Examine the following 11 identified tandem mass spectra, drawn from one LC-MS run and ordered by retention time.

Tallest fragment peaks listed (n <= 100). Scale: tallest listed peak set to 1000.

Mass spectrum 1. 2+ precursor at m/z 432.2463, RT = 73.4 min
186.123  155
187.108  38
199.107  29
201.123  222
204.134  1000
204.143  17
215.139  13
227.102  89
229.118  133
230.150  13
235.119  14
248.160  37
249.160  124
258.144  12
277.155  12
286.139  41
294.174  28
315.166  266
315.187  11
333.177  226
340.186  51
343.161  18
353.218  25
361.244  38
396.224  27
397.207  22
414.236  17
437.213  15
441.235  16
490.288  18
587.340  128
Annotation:
| m/z | ion |
|---|---|
| 587.34 | y5 |
| 249.16 | a2 |
| 361.24 | y3 |
| 248.16 | y2 |
| 294.17 | y5²⁺ |
| 490.29 | y4 |
| 230.15 | y2-H2O |
| 277.16 | b2 |
Peptide: LYPELTK
ID confidence: 0.90
Monoisotopic mass: 862.4800 Da | Backbone bonds with an ion: 4 of 6 | Protein match: 3-oxoadipate enol-lactonase, putative (CT1908, Q8KB81) | Position in protein: 98-104 | Protein's organism: Chlorobaculum tepidum | Order taken from the database: L1-Y2, T6-K7

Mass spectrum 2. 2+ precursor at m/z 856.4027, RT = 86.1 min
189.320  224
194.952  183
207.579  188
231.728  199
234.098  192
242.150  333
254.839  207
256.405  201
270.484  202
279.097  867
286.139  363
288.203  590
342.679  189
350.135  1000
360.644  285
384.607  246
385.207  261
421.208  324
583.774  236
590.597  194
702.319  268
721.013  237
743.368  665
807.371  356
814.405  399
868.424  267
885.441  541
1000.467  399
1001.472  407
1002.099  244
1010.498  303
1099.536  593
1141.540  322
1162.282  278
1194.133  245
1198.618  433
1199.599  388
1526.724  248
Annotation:
| m/z | ion |
|---|---|
| 288.20 | y2 |
| 242.15 | b3 |
| 1141.54 | y10 |
| 1010.50 | y9 |
| 702.32 | b7 |
| 868.42 | y7 |
Peptide: AAVAEEMAAVHDNDLR
ID confidence: 0.90
Monoisotopic mass: 1710.7995 Da | Backbone bonds with an ion: 5 of 15 | Protein match: Membrane fusion protein, putative (CT0464, Q8KF67) | Position in protein: 105-120 | Protein's organism: Chlorobaculum tepidum | Order taken from the database: A1-V3, A4-E6, V10-D14, L15-R16

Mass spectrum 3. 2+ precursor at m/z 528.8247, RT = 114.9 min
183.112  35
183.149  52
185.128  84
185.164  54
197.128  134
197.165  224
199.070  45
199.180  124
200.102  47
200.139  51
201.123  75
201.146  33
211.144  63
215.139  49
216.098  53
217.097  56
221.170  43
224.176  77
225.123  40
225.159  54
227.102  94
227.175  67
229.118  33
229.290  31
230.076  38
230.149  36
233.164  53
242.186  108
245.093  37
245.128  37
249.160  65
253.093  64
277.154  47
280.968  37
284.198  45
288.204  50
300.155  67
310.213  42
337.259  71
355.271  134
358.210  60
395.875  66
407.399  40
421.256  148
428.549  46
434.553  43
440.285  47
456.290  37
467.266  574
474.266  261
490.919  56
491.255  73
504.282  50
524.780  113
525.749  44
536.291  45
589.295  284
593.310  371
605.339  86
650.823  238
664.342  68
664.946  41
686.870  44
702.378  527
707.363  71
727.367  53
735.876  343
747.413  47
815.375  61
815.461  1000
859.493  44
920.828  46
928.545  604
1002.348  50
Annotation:
| m/z | ion |
|---|---|
| 815.46 | y7 |
| 928.55 | y8 |
| 702.38 | y6 |
| 589.30 | y5 |
| 474.27 | y4 |
| 355.27 | b3 |
| 242.19 | b2 |
| 224.18 | b2-H2O |
| 337.26 | b3-H2O |
| 300.16 | int LDA |
| 225.16 | b2-NH3 |
Peptide: KLILDALDR
ID confidence: 0.99
Monoisotopic mass: 1055.6339 Da | Backbone bonds with an ion: 5 of 8 | Protein match: Sigma-54-dependent transcriptional regulator (CT0108, Q8KG60) | Position in protein: 677-685 | Protein's organism: Chlorobaculum tepidum | Order taken from the database: A6-R9

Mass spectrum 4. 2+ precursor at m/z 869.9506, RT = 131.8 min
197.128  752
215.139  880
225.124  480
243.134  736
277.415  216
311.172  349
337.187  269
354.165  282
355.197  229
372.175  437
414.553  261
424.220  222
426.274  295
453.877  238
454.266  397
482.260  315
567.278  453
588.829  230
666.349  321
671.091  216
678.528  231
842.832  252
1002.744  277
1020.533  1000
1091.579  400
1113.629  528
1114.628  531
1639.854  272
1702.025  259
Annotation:
| m/z | ion |
|---|---|
| 1020.53 | y10 |
| 215.14 | a2 |
| 243.13 | b2 |
| 225.12 | b2-H2O |
| 567.28 | y5 |
| 372.18 | b3 |
| 1091.58 | y11 |
| 454.27 | int PGSIV |
| 666.35 | y6 |
| 354.17 | b3-H2O |
| 355.20 | int PGSI |
Peptide: EIELYAPGSIVYAEGK
ID confidence: 0.90
Monoisotopic mass: 1737.8825 Da | Backbone bonds with an ion: 6 of 15 | Protein match: UDP-N-acetyl glucosamine 2-epimerase (CT1154, Q8KDA0) | Position in protein: 240-255 | Protein's organism: Chlorobaculum tepidum | Order taken from the database: E1-I2, L4-Y5, P7-I10, Y12-K16

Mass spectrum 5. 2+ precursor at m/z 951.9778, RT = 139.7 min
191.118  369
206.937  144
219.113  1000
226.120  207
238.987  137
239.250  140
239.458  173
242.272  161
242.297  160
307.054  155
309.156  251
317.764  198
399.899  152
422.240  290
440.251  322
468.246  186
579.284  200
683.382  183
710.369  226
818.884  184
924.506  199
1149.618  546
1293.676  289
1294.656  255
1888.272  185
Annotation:
| m/z | ion |
|---|---|
| 219.11 | b2 |
| 1149.62 | y11 |
| 191.12 | a2 |
| 440.25 | int PGATI |
| 1293.68 | y13 |
| 710.37 | y6 |
| 226.12 | int PGA |
| 579.28 | y5-H2O |
| 924.51 | y8 |
| 468.25 | y4 |
Peptide: FAVEYGSPGATIIEYASK
ID confidence: 0.90
Monoisotopic mass: 1901.9411 Da | Backbone bonds with an ion: 6 of 17 | Protein match: Universal stress protein family (CT0106, Q8KG62) | Position in protein: 79-96 | Protein's organism: Chlorobaculum tepidum | Order taken from the database: F1-A2, V3-Y5, G6-S7, P8-A10, T11-I12, I13-E14, Y15-K18

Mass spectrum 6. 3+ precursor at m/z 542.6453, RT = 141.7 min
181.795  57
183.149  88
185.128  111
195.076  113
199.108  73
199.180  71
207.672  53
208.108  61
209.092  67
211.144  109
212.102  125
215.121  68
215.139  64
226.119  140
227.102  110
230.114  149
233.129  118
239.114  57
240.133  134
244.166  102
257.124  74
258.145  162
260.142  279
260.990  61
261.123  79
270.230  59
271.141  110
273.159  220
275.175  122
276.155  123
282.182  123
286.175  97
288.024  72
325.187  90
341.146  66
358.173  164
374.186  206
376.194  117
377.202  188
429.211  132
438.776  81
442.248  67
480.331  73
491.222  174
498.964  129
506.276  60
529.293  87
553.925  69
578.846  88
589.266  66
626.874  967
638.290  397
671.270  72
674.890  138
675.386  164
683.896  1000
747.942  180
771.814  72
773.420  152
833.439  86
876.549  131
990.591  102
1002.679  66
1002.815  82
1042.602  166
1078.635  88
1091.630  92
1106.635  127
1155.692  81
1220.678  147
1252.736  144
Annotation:
| m/z | ion |
|---|---|
| 683.90 | y11²⁺ |
| 626.87 | y10²⁺ |
| 260.14 | b2 |
| 374.19 | b3 |
| 377.20 | y3 |
| 747.94 | y12²⁺ |
| 1042.60 | y8 |
| 675.39 | y11-NH3²⁺ |
| 258.15 | y2-H2O |
| 773.42 | y6 |
| 1252.74 | y10 |
| 674.89 | y11-H2O²⁺ |
| 498.96 | y12³⁺ |
| 212.10 | int NP |
| 276.16 | y2 |
| 211.14 | int PL |
| 325.19 | int NPL |
| 183.15 | int PL-CO |
| 1155.69 | y9 |
| 480.33 | int PLLR |
| 215.14 | int LT |
Peptide: MKNPLLRPWLTEK
ID confidence: 0.99
Monoisotopic mass: 1624.9123 Da | Backbone bonds with an ion: 8 of 12 | Protein match: Large ribosomal subunit protein uL23 (rplW, Q8KAH4) | Position in protein: 1-13 | Protein's organism: Chlorobaculum tepidum | Order taken from the database: L6-R7, P8-L10, E12-K13

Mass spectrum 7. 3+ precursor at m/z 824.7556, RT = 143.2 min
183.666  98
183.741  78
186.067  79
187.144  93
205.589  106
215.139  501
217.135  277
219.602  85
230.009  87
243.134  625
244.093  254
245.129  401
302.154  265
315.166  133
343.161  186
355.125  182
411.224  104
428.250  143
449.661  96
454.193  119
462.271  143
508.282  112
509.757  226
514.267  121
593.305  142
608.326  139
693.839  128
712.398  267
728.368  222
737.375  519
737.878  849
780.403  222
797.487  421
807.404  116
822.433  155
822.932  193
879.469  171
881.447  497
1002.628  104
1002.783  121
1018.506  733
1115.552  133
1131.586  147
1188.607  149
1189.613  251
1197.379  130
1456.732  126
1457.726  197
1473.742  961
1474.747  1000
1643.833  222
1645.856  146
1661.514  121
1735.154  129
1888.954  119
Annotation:
| m/z | ion |
|---|---|
| 1474.75 | y14 isotope |
| 1473.74 | y14 |
| 737.88 | y14²⁺ isotope |
| 1018.51 | y9 |
| 243.13 | b2 |
| 737.38 | y14²⁺ |
| 215.14 | a2 |
| 881.45 | y8 |
| 302.15 | int MIG |
| 244.09 | int AGD |
| 509.76 | y9²⁺ |
| 780.40 | y7 |
| 728.37 | y14-H2O²⁺ |
| 1643.83 | y16 |
| 1457.73 | y14-NH3 isotope |
| 822.93 | y16²⁺ isotope |
| 343.16 | int AGDV |
| 822.43 | y16²⁺ |
| 1188.61 | y11 |
| 1131.59 | y10 |
| 593.31 | int PSTGLH |
| 1115.55 | y22²⁺ |
| 1456.73 | y14-NH3 |
Peptide: IEAGDVMIGLPSTGLHTNGYSLAR
ID confidence: 0.90
Monoisotopic mass: 2471.2479 Da | Backbone bonds with an ion: 8 of 23 | Protein match: Phosphoribosylformylglycinamidine cyclo-ligase (purM, Q8KG74) | Position in protein: 170-193 | Protein's organism: Chlorobaculum tepidum | Order taken from the database: I1-E2, A3-I8, G9-L10, P11-T13, N18-R24

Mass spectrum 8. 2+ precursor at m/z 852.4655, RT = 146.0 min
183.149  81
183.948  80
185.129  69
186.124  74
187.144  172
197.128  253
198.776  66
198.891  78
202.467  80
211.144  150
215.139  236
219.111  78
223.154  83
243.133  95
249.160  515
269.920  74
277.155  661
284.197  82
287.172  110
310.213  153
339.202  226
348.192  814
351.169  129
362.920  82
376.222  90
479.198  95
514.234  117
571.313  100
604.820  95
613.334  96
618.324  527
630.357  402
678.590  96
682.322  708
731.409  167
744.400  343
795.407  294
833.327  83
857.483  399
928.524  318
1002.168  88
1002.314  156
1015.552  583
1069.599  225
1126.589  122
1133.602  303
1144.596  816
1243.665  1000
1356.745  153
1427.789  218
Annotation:
| m/z | ion |
|---|---|
| 1243.67 | y12 |
| 1144.60 | y11 |
| 348.19 | b3 |
| 277.16 | b2 |
| 1015.55 | y10 |
| 249.16 | a2 |
| 630.36 | y6 |
| 857.48 | y8 |
| 744.40 | y7 |
| 928.52 | y9 |
| 1427.79 | y14 |
| 1356.75 | y13 |
| 1126.59 | y11-H2O |
| 613.33 | y6-NH3 |
| 284.20 | int AIV |
| 185.13 | int LA |
Peptide: YLAIVESALNPTAVSR
ID confidence: 0.90
Monoisotopic mass: 1702.9254 Da | Backbone bonds with an ion: 9 of 15 | Protein match: Membrane-bound lytic murein transglycosylase, putative (CT0979, Q8KDR6) | Position in protein: 197-212 | Protein's organism: Chlorobaculum tepidum | Order taken from the database: Y1-L2, P11-R16
Another precursor seems to contribute: LTLENPLQLPAYM(+15.99)GK [z=2] - b2 215.14, y3 351.17, y4 514.23, b5 571.31, y6 682.32, y7 795.41, y10 1133.60

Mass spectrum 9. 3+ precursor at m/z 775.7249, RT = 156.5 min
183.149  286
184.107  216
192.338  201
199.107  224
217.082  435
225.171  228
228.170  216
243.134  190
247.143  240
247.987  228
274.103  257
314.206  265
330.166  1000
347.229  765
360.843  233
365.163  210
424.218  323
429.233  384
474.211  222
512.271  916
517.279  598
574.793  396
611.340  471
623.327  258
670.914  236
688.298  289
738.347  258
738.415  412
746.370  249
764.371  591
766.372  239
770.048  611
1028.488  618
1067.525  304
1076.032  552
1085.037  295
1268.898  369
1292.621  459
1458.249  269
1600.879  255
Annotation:
| m/z | ion |
|---|---|
| 1028.49 | y16²⁺ |
| 770.05 | parent-NH3³⁺ |
| 517.28 | y8²⁺ |
| 764.37 | y6 |
| 1076.03 | b17²⁺ |
| 1292.62 | b10 |
| 738.42 | b6 |
| 574.79 | y9²⁺ |
| 1067.53 | b17-NH3²⁺ |
| 1085.04 | y17²⁺ |
Peptide: RIPELEFYEDRLFEQANR
ID confidence: 0.90
Monoisotopic mass: 2324.1549 Da | Backbone bonds with an ion: 7 of 17 | Protein match: Ribosome-binding factor A (rbfA, Q8KFT0) | Position in protein: 86-103 | Protein's organism: Chlorobaculum tepidum | Order taken from the database: P3-E6, F7-E9, R11-L12, F13-N17

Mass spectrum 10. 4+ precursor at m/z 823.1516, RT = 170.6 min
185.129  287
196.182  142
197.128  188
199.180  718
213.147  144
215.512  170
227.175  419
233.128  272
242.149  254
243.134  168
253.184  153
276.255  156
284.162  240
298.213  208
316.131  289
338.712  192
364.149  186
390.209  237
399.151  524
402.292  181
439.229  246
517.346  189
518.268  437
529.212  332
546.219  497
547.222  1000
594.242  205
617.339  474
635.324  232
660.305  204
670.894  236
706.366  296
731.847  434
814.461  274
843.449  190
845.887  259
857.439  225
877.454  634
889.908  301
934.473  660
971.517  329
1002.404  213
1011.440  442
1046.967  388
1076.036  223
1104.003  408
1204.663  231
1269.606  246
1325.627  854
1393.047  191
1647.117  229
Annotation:
| m/z | ion |
|---|---|
| 1325.63 | y12 |
| 199.18 | a2 |
| 934.47 | y8 |
| 877.45 | y7 |
| 617.34 | y5 |
| 1011.44 | y18²⁺ |
| 518.27 | y4 |
| 731.85 | y13²⁺ |
| 227.18 | b2 |
| 1046.97 | y19²⁺ |
| 971.52 | b9 |
| 316.13 | int EW |
| 185.13 | int IA |
| 845.89 | y15²⁺ |
| 242.15 | int AGI |
| 439.23 | y7²⁺ |
| 390.21 | y3 |
| 298.21 | int IIA |
| 594.24 | int PMHGGN |
| 843.45 | b7 |
| 243.13 | int LE |
Peptide: LISTLEWAGIIADESPMHGGNYGPYVQSQR
ID confidence: 0.90
Monoisotopic mass: 3288.5874 Da | Backbone bonds with an ion: 13 of 29 | Protein match: Glutamate--tRNA ligase (gltX, Q9F724) | Position in protein: 60-89 | Protein's organism: Chlorobaculum tepidum | Order taken from the database: S3-W7, A8-G9, D13-S15, P16-M17, G19-Y22, P24-Y25, S28-R30

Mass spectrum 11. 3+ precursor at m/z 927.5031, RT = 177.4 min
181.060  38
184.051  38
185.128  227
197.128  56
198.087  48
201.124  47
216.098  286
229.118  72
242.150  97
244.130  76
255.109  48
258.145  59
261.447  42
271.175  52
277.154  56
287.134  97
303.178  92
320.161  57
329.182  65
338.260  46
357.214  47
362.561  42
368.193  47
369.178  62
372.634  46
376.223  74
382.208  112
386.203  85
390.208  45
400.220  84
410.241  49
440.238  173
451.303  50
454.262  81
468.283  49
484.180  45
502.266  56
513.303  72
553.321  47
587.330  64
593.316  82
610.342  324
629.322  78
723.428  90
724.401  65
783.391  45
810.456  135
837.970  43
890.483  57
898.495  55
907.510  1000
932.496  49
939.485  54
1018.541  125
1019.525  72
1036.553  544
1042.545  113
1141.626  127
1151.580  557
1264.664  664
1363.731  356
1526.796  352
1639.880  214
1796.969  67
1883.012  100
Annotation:
| m/z | ion |
|---|---|
| 907.51 | y8 |
| 1264.66 | y11 |
| 1151.58 | y10 |
| 1036.55 | y9 |
| 1363.73 | y12 |
| 1526.80 | y13 |
| 610.34 | y5 |
| 216.10 | int SQ |
| 185.13 | b2 |
| 1639.88 | y14 |
| 440.24 | y3 |
| 810.46 | y7 |
| 1141.63 | b12 |
| 1018.54 | y9-H2O |
| 1042.55 | b11 |
| 382.21 | b4-H2O |
| 1883.01 | y17 |
| 242.15 | int QL |
| 287.13 | int ASQ |
| 303.18 | y2 |
| 723.43 | y6 |
| 386.20 | int SQLG |
| 400.22 | b4 |
| 593.32 | y5-NH3 |
| 454.26 | y8²⁺ |
| 244.13 | int SGV |
| 376.22 | int VLY |
| 1019.53 | y9-NH3 |
| 229.12 | int LD |
| 513.30 | b5 |
| 329.18 | int SQL |
| 258.15 | int LGS |
| 890.48 | y8-NH3 |
| 277.15 | int LY |
| 898.50 | b9 |
| 468.28 | int PSIGL |
| 198.09 | int SQ-H2O |
| 553.32 | y4 |
| 201.12 | int LS |
| 357.21 | int LSGV |
Peptide: LASQLGSQLSGVLYVLDEPSIGLHQR
ID confidence: 0.99
Monoisotopic mass: 2779.4868 Da | Backbone bonds with an ion: 18 of 25 | Protein match: UvrABC system protein A (uvrA1, Q8KBU3) | Position in protein: 502-527 | Protein's organism: Chlorobaculum tepidum | Order taken from the database: L1-A2, S3-Q4, G6-L9, S10-G11, Q25-R26

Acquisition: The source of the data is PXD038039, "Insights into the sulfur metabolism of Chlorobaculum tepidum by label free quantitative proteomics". This sample is of Chlorobaculum tepidum TLS origin. The proteins had been digested by trypsin. Fragmentation was done with HCD.